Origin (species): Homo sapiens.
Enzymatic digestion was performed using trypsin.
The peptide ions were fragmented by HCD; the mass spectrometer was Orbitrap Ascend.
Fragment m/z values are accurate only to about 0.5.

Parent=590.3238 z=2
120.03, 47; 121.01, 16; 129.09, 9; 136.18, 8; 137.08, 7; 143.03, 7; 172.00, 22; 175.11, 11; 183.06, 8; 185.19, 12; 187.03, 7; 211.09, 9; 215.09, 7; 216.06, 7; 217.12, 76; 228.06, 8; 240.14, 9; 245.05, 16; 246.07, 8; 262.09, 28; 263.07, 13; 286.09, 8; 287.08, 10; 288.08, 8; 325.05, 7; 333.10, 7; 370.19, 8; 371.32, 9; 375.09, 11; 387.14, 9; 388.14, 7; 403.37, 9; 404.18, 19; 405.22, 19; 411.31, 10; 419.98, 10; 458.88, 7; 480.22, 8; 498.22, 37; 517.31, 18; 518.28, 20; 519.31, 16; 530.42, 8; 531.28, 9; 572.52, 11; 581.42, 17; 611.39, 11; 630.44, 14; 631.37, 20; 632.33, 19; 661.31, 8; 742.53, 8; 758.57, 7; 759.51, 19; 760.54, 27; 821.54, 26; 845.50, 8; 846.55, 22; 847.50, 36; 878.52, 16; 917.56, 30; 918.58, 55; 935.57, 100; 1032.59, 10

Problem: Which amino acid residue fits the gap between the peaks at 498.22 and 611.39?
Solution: The interval measures 113.17 and matches leucine or isoleucine (L/I), residue mass 113.08.

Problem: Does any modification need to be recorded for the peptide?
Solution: Yes - a heavy SILAC label on R11.

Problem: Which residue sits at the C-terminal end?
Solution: R (arginine).

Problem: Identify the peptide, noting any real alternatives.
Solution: MIGGPILPSER(+10.01) (very strong, 99%)

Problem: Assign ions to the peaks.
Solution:
185.19	y(1)
217.12	a(2)
245.05	b(2)
411.31	y(7)++
480.22	y(4)-H2O
498.22	y(4)
581.42	precursor-H2O++
611.39	y(5)
821.54	y(7)
878.52	y(8)
935.57	y(9)

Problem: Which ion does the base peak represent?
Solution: m/z 935.57 is y(9): the last 9 residues (GGPILPSER), charge 1+.